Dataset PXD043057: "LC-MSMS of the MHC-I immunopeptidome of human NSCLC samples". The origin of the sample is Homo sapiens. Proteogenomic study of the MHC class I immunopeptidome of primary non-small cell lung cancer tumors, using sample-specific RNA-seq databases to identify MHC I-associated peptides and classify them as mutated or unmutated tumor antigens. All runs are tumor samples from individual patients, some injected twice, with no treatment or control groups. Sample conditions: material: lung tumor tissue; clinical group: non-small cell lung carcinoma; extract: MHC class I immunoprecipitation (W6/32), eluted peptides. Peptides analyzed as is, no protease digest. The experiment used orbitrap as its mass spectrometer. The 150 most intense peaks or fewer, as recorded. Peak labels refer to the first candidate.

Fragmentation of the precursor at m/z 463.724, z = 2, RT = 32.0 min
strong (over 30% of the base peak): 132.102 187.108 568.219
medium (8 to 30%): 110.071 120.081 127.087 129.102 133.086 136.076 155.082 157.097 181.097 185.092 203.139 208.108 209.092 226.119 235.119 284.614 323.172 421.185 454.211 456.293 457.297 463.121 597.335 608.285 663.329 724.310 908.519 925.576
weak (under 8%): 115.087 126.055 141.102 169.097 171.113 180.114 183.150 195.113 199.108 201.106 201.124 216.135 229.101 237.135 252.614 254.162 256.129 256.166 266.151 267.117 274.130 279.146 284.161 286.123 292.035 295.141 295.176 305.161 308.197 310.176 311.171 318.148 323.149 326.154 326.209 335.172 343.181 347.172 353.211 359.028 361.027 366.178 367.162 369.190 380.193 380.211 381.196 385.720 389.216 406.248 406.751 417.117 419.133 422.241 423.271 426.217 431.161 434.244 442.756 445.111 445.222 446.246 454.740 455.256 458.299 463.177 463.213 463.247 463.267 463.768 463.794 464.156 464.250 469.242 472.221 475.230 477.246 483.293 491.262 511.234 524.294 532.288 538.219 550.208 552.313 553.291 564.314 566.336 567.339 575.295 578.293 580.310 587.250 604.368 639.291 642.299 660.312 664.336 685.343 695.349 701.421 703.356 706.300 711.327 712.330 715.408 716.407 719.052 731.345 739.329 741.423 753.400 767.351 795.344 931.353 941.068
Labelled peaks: y1 132.102, y2 203.139, b2 235.119, b4 421.185, b5 568.219, b5^2+ 284.614, b7 724.310, b8 795.344, b3-H2O 274.130, b5-H2O 550.208, b7-CH4SO 660.312, b7-H2O 706.300, b8-CH4SO 731.345, a8 767.351, immonium H 110.071
Potential peptides:
#1 HPGEM(+15.99)VGAL: 0.98
Modified residues: oxidation on M5 | Molecular formula: C39H63N11O13S | From protein: DNA-directed RNA polymerase II subunit RPB1 (POLR2A, P24928) | Residues: 1082-1090 | Residues the ladder does not order: H1-P2, G3-E4, V6-G7